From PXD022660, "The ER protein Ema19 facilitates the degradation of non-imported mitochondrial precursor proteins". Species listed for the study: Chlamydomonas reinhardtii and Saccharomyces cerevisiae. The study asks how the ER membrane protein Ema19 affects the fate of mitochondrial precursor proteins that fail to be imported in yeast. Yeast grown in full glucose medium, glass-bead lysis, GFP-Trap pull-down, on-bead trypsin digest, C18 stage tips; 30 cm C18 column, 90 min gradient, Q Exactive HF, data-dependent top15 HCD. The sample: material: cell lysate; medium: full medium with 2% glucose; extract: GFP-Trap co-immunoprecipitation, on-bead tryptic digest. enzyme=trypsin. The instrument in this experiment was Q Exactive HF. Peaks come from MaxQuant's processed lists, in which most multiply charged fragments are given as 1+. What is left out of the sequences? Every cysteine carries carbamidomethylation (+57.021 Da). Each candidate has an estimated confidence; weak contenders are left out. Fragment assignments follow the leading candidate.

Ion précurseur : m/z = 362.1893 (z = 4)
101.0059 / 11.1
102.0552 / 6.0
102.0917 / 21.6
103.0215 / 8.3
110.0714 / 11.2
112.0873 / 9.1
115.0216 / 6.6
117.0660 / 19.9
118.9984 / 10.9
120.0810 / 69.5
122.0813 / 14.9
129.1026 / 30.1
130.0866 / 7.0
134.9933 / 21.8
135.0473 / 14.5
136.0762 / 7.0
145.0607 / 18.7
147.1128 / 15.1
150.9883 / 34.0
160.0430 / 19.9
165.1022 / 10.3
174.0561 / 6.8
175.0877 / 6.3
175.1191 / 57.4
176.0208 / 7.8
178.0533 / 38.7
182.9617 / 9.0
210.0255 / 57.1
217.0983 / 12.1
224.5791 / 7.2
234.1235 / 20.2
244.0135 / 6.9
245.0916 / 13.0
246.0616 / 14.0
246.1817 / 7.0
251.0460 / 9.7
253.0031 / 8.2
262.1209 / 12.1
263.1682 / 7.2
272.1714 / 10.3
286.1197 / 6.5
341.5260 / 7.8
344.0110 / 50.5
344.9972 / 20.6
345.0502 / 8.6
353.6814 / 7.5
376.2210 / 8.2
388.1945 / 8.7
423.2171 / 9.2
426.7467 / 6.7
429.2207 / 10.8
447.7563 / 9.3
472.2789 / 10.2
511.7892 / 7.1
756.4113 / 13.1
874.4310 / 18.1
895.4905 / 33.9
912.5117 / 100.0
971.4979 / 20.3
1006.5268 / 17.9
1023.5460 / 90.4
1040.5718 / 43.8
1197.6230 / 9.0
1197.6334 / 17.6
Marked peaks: 912.5117 = y8 | 1023.5460 = y9-NH3 | 120.0810 = imm F | 175.1191 = y1 | 1040.5718 = y9 | 895.4905 = y8-NH3 | 117.0660 = a2 | 145.0607 = b2 | 447.7563 = y8-H2O^2+ | 112.0873 = imm R-NH3 | 388.1945 = internal-GSSR | 376.2210 = y6-NH3^2+ | 263.1682 = y4^2+ | 511.7892 = y9-H2O^2+
Likeliest peptide: GSNFQGSSRPPRR, probability 90%
Modified residues: none
Elemental formula: C59H96N24O19
Theoretical neutral mass: 1444.7284 Da
Matched intensity: 40%
Bond coverage: 5 of 12
Protein: Eukaryotic translation initiation factor 4B (TIF3, P34167)